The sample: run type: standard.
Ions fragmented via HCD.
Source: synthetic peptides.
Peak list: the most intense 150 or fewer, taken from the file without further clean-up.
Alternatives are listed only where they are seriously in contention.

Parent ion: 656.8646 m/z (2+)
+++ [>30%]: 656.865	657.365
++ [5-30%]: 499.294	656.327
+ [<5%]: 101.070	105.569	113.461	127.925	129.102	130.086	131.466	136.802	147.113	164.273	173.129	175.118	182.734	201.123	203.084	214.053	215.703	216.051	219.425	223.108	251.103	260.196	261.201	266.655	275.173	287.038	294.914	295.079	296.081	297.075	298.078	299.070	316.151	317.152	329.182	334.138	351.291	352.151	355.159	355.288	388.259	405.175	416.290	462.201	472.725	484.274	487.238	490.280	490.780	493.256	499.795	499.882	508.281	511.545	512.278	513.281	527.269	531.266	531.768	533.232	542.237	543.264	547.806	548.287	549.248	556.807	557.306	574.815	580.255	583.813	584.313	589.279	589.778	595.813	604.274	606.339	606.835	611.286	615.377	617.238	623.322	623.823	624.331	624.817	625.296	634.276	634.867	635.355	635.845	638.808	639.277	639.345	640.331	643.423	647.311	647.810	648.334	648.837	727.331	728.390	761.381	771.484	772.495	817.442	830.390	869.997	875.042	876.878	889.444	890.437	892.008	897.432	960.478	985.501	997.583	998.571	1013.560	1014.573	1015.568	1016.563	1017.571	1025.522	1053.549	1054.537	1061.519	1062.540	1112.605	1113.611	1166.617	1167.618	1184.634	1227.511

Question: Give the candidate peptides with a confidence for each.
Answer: TVDPEQARGVLK, 99%

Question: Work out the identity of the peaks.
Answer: 101.070 Q immonium; 129.102 y(1)-H2O; 130.086 y(1)-NH3; 147.113 y(1); 173.129 a(2); 201.123 b(2); 260.196 y(2); 261.201 y(2) iso1; 316.151 b(3); 317.152 b(3) iso1; 355.159 internal-PEQ; 416.290 y(4); 499.294 y(9)++; 499.795 y(9)++ iso1; 527.269 b(10)++; 547.806 y(10)-H2O++; 556.807 y(10)++; 557.306 y(10)++ iso1; 583.813 b(11)++; 584.313 b(11)++ iso1; 606.339 y(11)++; 643.423 y(6); 656.865 parent++; 657.365 parent++ iso1; 771.484 y(7); 997.583 y(9); 1112.605 y(10); 1113.611 y(10) iso1; 1166.617 b(11); 1167.618 b(11) iso1

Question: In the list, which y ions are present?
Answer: y1, y2, y4, y6, y7, y9, y10 and y11.

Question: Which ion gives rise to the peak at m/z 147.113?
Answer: The m/z 147.113 peak is y(1), meaning the last residue (K), charge 1+.

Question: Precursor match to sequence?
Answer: The calculated m/z is 656.8646, so the error is 0.0 ppm.

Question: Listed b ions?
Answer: b2, b3, b10 and b11.